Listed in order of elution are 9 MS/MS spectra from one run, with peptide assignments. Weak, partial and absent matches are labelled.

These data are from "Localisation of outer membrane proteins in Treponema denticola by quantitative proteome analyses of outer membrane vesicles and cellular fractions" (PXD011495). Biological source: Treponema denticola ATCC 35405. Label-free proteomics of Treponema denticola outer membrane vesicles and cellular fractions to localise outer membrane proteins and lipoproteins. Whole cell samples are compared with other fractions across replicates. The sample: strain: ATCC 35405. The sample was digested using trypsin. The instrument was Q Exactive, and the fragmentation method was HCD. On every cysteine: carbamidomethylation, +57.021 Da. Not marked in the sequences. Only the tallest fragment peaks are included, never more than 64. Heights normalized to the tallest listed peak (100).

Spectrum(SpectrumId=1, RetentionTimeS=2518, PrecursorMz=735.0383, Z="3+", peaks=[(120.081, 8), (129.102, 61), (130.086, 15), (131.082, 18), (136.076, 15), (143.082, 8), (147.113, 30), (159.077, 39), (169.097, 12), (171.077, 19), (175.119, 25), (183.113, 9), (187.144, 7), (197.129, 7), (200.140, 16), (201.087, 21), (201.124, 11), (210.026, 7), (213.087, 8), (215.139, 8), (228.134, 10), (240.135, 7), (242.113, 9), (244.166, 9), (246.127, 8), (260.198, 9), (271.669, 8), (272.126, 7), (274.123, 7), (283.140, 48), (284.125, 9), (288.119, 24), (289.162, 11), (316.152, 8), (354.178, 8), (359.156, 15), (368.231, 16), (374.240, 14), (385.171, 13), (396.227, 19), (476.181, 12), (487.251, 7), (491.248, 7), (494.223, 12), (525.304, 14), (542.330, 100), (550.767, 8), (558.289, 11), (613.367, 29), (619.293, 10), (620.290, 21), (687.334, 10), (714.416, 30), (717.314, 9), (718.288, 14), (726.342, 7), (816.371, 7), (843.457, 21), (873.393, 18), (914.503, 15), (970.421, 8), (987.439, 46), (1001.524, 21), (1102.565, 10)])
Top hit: TGEAKAEEGNLTSAETAPANIK as its M+1 isotope, probability 0.99
Fragment matches:
129.102: y1-H2O+
130.086: y1-NH3+
131.082: a2+
147.113: y1+
159.077: b2+
169.097: int. AP
187.144: int. LT-CO
197.129: int. LT-H2O
200.140: int. AK
201.087: int. EA
215.139: int. LT
228.134: int. NL
240.135: int. APA
260.198: y2+
271.669: y5++
283.140: int. PAN
288.119: b3+
354.178: int. APAN
359.156: b4+
374.240: y3+
396.227: int. PANI
487.251: b5+
494.223: b10++
525.304: y5-NH3+
542.330: y5+
550.767: b11++
558.289: b6+
613.367: y6+
687.334: b7+
714.416: y7+
816.371: b8+
843.457: y8+
873.393: b9+
914.503: y9+
970.421: b10-NH3+
987.439: b10+
1001.524: y10+
1102.565: y11+

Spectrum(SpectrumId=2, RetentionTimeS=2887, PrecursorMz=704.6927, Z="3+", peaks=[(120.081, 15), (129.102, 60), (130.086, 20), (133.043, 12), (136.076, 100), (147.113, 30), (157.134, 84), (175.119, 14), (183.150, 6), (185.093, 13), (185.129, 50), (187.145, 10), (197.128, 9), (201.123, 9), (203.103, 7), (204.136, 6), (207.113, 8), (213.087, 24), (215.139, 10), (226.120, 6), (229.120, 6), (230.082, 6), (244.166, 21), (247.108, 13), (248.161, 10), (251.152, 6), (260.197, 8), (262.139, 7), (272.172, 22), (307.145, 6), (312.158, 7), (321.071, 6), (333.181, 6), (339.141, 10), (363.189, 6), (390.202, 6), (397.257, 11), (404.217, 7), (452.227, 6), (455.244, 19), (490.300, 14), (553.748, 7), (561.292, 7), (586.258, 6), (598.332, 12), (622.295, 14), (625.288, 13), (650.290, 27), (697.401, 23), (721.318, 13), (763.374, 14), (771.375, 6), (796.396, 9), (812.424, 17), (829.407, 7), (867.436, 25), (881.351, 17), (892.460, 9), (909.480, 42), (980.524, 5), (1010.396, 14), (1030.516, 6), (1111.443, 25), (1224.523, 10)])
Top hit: KVFYNSGAYTAPDVSNHIK as its M+1 isotope, probability 0.99
Fragment matches:
120.081: imm F
129.102: y1-H2O+
130.086: y1-NH3+
136.076: imm Y
147.113: y1+
260.197: y2+
312.158: int. PDV
339.141: int. SNH
397.257: y3+
452.227: int. SNHI
455.244: y8++
598.332: y5+
650.290: int. PDVSNH
697.401: y6+
796.396: b7+
812.424: y7+
867.436: b8+
892.460: y8-NH3+
909.480: y8+
980.524: y9+

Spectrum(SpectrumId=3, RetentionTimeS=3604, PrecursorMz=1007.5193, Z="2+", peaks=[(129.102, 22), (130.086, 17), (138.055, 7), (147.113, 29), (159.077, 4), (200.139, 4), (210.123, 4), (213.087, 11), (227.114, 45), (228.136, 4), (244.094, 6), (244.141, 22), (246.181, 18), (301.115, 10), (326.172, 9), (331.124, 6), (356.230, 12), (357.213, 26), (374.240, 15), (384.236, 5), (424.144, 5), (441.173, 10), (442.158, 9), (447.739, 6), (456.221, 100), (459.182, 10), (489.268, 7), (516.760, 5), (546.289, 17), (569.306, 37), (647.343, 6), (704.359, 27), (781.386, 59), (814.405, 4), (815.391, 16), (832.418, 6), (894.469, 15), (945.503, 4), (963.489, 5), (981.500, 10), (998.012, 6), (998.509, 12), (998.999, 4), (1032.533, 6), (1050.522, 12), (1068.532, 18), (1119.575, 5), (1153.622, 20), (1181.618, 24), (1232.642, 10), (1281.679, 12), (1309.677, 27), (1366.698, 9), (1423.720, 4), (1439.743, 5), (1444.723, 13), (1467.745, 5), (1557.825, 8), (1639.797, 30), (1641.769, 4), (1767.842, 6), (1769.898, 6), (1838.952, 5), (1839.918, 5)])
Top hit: SRPDLPDLSSIQGTGDQVK as its M+1 isotope, probability 0.99
Fragment matches:
129.102: y1-H2O+
130.086: y1-NH3+
147.113: y1+
159.077: int. GT
200.139: int. QV-CO
213.087: int. PD
227.114: b2-NH3+
228.136: int. QV
244.094: int. DQ
244.141: b2+
246.181: y2+
301.115: int. GDQ
326.172: int. PDL
331.124: int. GTGD
356.230: y3-H2O+
357.213: y3-NH3+
374.240: y3+
456.221: b4+
489.268: y4+
546.289: y5+
569.306: b5+
647.343: y6+
704.359: y7+
781.386: b7+
814.405: y8-H2O+
815.391: y8-NH3+
832.418: y8+
894.469: b8+
945.503: y9+
981.500: b9+
998.012: precursor-H2O++
998.509: precursor-NH3++
1032.533: y10+
1050.522: b10-H2O+
1068.532: b10+
1119.575: y11+
1153.622: a11+
1181.618: b11+
1232.642: y12+
1281.679: a12+
1309.677: b12+
1366.698: b13+
1439.743: a14+
1444.723: y14+
1467.745: b14+
1557.825: y15+
1639.797: b16+
1767.842: b17+
1769.898: y17+

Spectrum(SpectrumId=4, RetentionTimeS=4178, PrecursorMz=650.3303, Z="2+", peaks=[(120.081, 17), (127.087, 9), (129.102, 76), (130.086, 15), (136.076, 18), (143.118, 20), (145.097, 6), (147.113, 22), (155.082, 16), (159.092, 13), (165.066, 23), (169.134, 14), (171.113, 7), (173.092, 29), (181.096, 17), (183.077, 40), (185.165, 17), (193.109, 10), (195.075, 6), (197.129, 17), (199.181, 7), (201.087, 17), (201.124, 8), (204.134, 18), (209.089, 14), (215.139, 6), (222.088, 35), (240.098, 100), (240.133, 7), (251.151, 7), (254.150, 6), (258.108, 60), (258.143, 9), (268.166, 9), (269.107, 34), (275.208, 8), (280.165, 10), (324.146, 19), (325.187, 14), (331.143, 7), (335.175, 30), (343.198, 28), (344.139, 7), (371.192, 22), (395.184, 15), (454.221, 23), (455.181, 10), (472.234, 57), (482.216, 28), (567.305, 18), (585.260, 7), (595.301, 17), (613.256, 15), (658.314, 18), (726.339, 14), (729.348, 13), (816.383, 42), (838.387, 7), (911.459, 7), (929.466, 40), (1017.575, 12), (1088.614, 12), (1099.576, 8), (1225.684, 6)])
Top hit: (ac)-ASGILSAWHMGK, probability 0.90
Fragment matches:
129.102: y1-H2O+
130.086: y1-NH3+
143.118: int. GI-CO
147.113: y1+
159.092: imm W
171.113: int. GI
173.092: a2+
183.077: b2-H2O+
201.087: b2+
201.124: int. LS
204.134: y2+
240.098: b3-H2O+
240.133: int. SGI-H2O
258.108: b3+
258.143: int. SGI
269.107: int. HM
324.146: int. WH
335.175: y3+
343.198: a4+
371.192: b4+
395.184: int. AWH
454.221: y4-H2O+
472.234: y4+
482.216: int. SAWH
658.314: y5+
729.348: y6+
816.383: y7+
911.459: y8-H2O+
929.466: y8+
1099.576: y10+

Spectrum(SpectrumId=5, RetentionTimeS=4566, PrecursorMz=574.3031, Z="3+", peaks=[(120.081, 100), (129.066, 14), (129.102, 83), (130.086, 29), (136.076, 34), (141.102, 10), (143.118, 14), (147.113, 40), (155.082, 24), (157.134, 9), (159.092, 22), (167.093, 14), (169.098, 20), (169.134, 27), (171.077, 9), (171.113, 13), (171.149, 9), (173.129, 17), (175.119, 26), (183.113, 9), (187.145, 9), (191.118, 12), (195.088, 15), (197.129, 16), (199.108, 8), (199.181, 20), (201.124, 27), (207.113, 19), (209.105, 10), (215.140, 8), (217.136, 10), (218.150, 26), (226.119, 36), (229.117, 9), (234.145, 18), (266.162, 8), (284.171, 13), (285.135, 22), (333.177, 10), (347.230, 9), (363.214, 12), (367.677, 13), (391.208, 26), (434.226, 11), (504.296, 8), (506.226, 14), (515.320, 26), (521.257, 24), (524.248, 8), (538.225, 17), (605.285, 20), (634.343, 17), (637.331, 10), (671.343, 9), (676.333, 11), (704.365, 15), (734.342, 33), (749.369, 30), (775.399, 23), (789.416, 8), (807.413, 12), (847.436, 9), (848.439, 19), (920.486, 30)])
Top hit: GASWFHFTGITPALSK as its M+1 isotope, probability 0.70
Fragment matches:
120.081: imm F
129.066: b2+
129.102: y1-H2O+
130.086: y1-NH3+
147.113: y1+
159.092: imm W
201.124: y4-NH3++
234.145: y2+
347.230: y3+
515.320: y5+

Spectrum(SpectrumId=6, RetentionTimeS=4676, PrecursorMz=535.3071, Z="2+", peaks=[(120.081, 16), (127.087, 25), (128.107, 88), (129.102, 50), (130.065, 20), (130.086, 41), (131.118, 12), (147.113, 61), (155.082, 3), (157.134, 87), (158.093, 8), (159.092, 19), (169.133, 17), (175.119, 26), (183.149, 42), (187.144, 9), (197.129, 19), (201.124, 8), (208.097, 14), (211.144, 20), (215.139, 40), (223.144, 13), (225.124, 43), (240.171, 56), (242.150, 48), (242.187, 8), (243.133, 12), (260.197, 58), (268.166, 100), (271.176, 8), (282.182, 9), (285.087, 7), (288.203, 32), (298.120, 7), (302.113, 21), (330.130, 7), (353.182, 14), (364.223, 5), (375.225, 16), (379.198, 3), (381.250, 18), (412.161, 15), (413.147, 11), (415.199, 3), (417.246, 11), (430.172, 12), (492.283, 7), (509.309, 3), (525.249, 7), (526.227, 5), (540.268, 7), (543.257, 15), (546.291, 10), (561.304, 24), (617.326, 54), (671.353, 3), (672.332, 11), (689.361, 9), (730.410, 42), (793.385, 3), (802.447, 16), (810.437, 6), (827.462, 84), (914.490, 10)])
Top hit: (+26)-IQLQWDIK, probability 0.90
Fragment matches:
129.102: y1-H2O+
130.086: y1-NH3+
147.113: y1+
159.092: imm W
240.171: a2+
242.187: y2-H2O+
260.197: y2+
268.166: b2+
364.223: b3-NH3+
375.225: y3+
381.250: b3+
415.199: int. WDI
430.172: int. QWD
492.283: b4-NH3+
509.309: b4+
543.257: int. LQWD
561.304: y4+
671.353: y5-H2O+
672.332: y5-NH3+
689.361: y5+
793.385: b6-NH3+
802.447: y6+

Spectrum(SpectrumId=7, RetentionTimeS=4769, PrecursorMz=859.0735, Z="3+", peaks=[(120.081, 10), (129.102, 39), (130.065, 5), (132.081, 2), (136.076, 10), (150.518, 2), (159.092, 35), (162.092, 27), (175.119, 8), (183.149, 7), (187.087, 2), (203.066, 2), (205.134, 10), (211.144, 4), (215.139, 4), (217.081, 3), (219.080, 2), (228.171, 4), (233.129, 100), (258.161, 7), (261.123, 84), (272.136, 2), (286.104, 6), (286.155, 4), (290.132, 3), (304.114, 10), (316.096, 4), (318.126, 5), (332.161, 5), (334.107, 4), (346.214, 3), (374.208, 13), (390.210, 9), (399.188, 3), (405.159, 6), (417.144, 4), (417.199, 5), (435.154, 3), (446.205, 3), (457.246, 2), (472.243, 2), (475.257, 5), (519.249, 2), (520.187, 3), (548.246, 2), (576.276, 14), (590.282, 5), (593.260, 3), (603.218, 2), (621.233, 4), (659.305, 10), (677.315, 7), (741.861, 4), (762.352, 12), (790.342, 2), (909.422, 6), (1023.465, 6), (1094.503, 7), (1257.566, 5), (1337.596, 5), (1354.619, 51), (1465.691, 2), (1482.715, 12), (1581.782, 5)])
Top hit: (+26)-YALTDSMWVKPYANFWGETNR, probability 0.90
Fragment matches:
120.081: imm F
136.076: imm Y
159.092: imm W
162.092: a1+
175.119: y1+
203.066: int. DS
215.139: int. LT
217.081: int. TD
219.080: int. SM
228.171: int. VK
233.129: a2+
258.161: int. WV-CO
261.123: b2+
272.136: y2-NH3+
286.104: int. TDS-H2O
286.155: int. WV
290.132: int. MW-CO
304.114: int. TDS
316.096: int. DSM-H2O
318.126: int. MW
332.161: int. PYA
334.107: int. DSM
346.214: a3+
374.208: b3+
390.210: y3+
405.159: int. SMW
417.199: int. MWV
435.154: int. TDSM
446.205: y7-H2O++
457.246: b4-H2O+
475.257: b4+
519.249: y4+
520.187: int. DSMW
576.276: y5+
590.282: b5+
659.305: b6-H2O+
677.315: b6+
741.861: y12++
762.352: y6+
790.342: b7-H2O+
909.422: y7+
1023.465: y8+
1094.503: y9+
1257.566: y10+
1337.596: y11-NH3+
1354.619: y11+
1465.691: y12-NH3+
1482.715: y12+
1581.782: y13+

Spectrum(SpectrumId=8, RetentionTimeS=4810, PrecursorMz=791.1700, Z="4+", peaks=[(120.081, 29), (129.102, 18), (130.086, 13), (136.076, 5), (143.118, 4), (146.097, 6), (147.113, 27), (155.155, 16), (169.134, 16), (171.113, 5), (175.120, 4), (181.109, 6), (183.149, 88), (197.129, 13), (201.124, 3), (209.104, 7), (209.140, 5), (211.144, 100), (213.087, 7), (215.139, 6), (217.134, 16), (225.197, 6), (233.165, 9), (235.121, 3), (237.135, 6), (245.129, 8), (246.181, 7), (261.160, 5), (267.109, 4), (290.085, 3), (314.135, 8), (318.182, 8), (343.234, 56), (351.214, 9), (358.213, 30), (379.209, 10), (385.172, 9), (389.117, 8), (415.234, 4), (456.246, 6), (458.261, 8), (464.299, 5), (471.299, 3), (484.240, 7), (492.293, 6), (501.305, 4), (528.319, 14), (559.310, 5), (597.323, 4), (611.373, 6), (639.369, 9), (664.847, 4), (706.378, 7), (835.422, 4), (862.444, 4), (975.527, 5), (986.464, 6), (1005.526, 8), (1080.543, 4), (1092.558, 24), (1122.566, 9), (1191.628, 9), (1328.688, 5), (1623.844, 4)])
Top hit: (+26)-IAFIGLAHPDTAVLTSAEHVSGLEFTDPVK, probability 0.90
Fragment matches:
120.081: imm F
129.102: y1-H2O+
130.086: y1-NH3+
143.118: int. IG-CO
147.113: y1+
169.134: int. PV-CO
171.113: int. IG
181.109: int. AH-CO
183.149: a2+
197.129: int. PV
209.104: int. AH
209.140: int. HV-CO
211.144: b2+
213.087: int. PD
215.139: int. LT
233.165: int. FI-CO
235.121: int. HP
237.135: int. HV
246.181: y2+
261.160: int. FI
267.109: int. EH
314.135: int. PDT
318.182: int. FIG
343.234: y3+
358.213: b3+
379.209: int. GLAH
385.172: int. PDTA
458.261: y4+
471.299: b4+
484.240: int. PDTAV
528.319: b5+
559.310: y5+
597.323: int. PDTAVL
664.847: y12++
706.378: y6+
835.422: y7+
1005.526: y9+
1092.558: y10+
1191.628: y11+
1328.688: y12+

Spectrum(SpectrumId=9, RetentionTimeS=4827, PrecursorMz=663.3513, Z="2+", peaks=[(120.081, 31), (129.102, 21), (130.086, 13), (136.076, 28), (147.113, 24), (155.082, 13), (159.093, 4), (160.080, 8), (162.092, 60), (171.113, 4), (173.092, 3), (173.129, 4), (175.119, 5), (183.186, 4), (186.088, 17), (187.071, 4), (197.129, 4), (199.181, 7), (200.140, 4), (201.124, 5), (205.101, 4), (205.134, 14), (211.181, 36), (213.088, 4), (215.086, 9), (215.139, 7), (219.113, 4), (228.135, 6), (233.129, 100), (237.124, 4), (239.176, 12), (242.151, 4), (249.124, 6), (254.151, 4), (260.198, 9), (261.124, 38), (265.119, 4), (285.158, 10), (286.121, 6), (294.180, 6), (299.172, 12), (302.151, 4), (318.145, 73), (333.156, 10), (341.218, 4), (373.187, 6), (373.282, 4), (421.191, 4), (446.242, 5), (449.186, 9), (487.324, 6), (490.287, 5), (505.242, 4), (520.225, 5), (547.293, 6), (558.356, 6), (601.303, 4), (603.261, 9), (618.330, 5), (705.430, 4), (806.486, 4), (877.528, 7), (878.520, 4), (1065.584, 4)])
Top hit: (+26)-YAGMATFANLIK, probability 0.90
Fragment matches:
120.081: imm F
129.102: y1-H2O+
130.086: y1-NH3+
136.076: imm Y
147.113: y1+
155.082: int. AT-H2O
162.092: a1+
173.092: int. AT
186.088: int. AN
200.140: int. NL-CO
219.113: int. FA
228.135: int. NL
233.129: a2+
249.124: int. TF
260.198: y2+
261.124: b2+
299.172: int. ANL
318.145: b3+
333.156: int. FAN
341.218: int. NLI
373.282: y3+
421.191: a4+
446.242: int. FANL
449.186: b4+
487.324: y4+
520.225: b5+
603.261: b6-H2O+
705.430: y6+
806.486: y7+
1065.584: y10+